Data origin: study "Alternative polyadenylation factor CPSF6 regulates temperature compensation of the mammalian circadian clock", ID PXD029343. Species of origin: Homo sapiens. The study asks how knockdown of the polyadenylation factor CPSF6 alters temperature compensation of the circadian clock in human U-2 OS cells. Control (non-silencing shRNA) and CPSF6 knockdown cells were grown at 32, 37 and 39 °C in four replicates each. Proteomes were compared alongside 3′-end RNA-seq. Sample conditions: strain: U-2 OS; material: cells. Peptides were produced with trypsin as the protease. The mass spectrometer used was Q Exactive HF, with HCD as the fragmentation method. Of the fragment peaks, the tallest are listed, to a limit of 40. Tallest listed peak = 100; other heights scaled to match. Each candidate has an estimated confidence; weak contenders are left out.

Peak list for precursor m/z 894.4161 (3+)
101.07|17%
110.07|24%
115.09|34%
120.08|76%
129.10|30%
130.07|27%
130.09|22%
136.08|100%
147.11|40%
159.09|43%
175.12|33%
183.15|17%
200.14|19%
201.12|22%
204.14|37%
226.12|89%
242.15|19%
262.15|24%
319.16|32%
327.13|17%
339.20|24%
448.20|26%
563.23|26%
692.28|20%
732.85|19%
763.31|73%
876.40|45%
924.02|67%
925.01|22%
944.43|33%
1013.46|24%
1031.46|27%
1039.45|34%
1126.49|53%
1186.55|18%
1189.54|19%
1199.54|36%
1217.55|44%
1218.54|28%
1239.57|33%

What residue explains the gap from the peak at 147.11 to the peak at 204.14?
It works out to 57.03, which fits glycine (G) (residue mass 57.02).

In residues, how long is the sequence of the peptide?
Peptide length = 22 residues.

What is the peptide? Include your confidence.
  YYFYHGLSWPQLSYIAEDEN(deam)GK - secure

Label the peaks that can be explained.
147.11: y1
204.14: y2
319.16: y3
448.20: y4
563.23: y5
692.28: y6
763.31: y7
876.40: y8
1039.45: y9
1126.49: y10
1239.57: y11
732.85: y13²⁺
327.13: b2
944.43: b7
1031.46: b8
1217.55: b9
129.10: y1-H2O
130.09: y1-NH3
1013.46: b8-H2O
1199.54: b9-H2O
1189.54: a9
201.12: LS internal
226.12: PQ internal
242.15: QL internal
339.20: PQL internal
101.07: immonium Q
110.07: immonium H
120.08: immonium F
136.08: immonium Y
159.09: immonium W

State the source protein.
N-alpha-acetyltransferase 10 (NAA10, P41227), residues 30 to 51.

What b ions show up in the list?
b2, b7, b8 and b9.

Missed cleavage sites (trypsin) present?
No missed cleavages.